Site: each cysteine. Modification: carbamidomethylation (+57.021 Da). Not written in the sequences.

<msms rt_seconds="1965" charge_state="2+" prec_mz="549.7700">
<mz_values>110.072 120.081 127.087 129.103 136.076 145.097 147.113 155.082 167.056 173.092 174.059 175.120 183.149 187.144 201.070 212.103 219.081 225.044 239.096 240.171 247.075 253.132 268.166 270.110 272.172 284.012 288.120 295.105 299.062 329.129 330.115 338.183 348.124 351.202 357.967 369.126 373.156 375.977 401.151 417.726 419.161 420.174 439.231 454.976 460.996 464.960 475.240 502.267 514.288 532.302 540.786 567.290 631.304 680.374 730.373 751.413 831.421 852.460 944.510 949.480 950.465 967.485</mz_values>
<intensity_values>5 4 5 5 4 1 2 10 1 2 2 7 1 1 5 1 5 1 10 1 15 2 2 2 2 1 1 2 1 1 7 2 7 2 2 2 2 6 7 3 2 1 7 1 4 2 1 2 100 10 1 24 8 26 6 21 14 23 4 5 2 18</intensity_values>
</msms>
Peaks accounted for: 136.076: immonium Y, 145.097: internal-TA-CO, 155.082: internal-TA-H2O, 173.092: internal-TA, 175.120: y1, 219.081: a2, 247.075: b2, 270.110: internal-DTA-H2O, 288.120: internal-DTA, 330.115: b3-H2O, 338.183: y2, 348.124: b3, 401.151: b4-H2O, 417.726: y7-H2O++, 419.161: b4, 439.231: y3, 475.240: y8-H2O++, 567.290: y4, 680.374: y5, 751.413: y6, 852.460: y7, 949.480: y8-H2O, 950.465: y8-NH3, 967.485: y8
Peptide: MDTAIQTYR - 0.99
Chemical formula: C46H75N13O16S; Share of listed intensity explained: 48%; Cleavages seen: 8 of 8; Protein's organism: Homo sapiens; Precursor neutral mass: 1097.525 Da; Residues the ladder does not order: none

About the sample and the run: Source species: Homo sapiens. Fragmentation was done with HCD.